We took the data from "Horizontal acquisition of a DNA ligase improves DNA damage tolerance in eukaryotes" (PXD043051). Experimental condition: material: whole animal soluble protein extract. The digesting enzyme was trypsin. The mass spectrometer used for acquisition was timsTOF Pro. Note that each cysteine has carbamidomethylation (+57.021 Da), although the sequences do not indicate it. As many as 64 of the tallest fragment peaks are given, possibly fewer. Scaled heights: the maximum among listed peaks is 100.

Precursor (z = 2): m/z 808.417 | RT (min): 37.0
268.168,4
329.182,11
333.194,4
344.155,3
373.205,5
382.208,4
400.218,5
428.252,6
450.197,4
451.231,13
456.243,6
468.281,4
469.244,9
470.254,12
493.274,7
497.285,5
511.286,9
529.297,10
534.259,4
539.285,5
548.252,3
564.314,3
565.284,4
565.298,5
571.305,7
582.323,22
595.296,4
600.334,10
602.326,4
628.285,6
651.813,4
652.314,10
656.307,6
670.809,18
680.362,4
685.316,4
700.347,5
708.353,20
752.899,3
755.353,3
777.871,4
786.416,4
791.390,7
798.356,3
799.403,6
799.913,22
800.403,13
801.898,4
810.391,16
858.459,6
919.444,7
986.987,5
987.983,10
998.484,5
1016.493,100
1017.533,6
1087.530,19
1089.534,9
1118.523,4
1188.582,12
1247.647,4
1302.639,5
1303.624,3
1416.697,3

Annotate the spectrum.
333.194 -> y2; 470.254 -> y3; 571.305 -> y4; 791.390 -> y6; 919.444 -> y8; 1016.493 -> y9; 1087.530 -> y10; 1188.582 -> y11; 1302.639 -> y12; 651.813 -> y12++; 708.353 -> y13++; 428.252 -> b4; 529.297 -> b5; 600.334 -> b6; 998.484 -> y9-H2O; 511.286 -> b5-H2O; 582.323 -> b6-H2O; 680.362 -> b7-NH3; 799.403 -> prec-H2O++; 799.913 -> prec-NH3++; 329.182 -> int. INT; 400.218 -> int. INTA

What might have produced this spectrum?
TVINTAPGAGYTHWK (confidence 0.99)